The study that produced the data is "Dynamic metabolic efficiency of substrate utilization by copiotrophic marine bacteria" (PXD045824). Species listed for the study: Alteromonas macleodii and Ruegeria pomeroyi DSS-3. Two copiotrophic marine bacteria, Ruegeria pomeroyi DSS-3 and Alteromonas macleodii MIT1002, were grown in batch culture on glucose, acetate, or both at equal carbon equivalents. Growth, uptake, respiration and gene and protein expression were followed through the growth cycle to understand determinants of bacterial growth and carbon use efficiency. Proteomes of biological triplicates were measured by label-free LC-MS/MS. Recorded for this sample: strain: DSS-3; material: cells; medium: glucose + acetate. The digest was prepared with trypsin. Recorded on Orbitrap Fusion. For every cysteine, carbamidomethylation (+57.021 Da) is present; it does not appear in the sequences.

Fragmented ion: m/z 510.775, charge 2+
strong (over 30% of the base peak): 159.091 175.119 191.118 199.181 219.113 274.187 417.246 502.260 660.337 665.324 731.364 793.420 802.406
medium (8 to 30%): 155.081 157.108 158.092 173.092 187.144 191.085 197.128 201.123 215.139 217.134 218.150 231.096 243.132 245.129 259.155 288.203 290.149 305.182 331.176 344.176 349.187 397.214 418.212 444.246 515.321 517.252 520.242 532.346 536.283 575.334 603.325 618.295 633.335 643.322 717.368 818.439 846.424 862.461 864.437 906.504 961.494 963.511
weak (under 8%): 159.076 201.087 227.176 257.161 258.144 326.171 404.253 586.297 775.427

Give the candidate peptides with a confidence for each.
1. RFVAEGWR, probability 0.90

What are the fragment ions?
y1 175.12; b6 660.34; precursor-NH3(2+) 502.26; imm. W 159.09; y7 864.44; y1-NH3 158.09; b5 603.33; y6 717.37; y1-H2O 157.11; y2-NH3 344.18; y5 618.30; b7 846.42; b6-NH3 643.32; b5-NH3 586.30
Probable second peptide in the scan: IIKEFDVR (2+), giving b2 227.18; y2 274.19; y4 536.28; y5 665.32; y6 793.42; y7 906.50